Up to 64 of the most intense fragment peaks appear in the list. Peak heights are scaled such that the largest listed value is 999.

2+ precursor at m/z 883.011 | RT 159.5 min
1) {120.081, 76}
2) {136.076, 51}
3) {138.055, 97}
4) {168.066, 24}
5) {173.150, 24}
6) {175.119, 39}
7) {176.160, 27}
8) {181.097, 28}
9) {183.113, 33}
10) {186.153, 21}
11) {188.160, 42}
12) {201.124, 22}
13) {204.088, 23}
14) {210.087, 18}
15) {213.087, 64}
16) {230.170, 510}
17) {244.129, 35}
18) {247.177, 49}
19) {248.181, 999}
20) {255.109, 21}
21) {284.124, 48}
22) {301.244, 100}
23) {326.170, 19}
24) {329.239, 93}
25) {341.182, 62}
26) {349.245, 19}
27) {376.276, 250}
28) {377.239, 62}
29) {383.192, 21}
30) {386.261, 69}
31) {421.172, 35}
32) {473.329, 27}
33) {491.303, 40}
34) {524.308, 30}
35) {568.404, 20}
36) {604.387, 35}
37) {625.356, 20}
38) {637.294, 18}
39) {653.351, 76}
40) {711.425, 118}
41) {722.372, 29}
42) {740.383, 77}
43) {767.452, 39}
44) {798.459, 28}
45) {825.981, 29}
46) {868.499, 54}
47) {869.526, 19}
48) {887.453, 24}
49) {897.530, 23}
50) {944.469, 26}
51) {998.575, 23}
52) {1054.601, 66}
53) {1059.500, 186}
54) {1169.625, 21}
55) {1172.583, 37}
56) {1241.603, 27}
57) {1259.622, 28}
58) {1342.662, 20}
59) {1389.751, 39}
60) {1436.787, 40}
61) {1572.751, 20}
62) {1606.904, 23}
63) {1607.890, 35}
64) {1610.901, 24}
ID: (tmt)-VGPLDSVTYLDK(tmt)
How sure: very high, 99%
Alternative assignments: none
Mods: a TMT 6/10/11-plex tag on the N-terminus and a TMT 6/10/11-plex tag on K12
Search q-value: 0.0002
Order not shown by the fragments: P3-L4
Matched peaks:
* 136.076 = Y immonium
* 230.170 = cleaved tag
* 301.244 = a1
* 326.170 = PLD internal
* 329.239 = b1
* 376.276 = y1
* 383.192 = GPLD internal
* 386.261 = b2
* 491.303 = y2
* 604.387 = y3
* 711.425 = b5
* 767.452 = y4
* 798.459 = b6
* 868.499 = y5
* 869.526 = a7
* 897.530 = b7
* 998.575 = b8
* 1054.601 = y7
* 1169.625 = y8
* 1389.751 = b11
* 1436.787 = y11

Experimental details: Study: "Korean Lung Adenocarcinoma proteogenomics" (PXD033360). The sample originates from Homo sapiens. Experimental condition: material: lung tissue; clinical group: never-smoker lung adenocarcinoma without EGFR or ALK alteration; extract: tryptic peptides, high-pH reversed-phase fraction, global proteome; fraction: 1. Proteins were digested with trypsin. Setup: Q Exactive, HCD.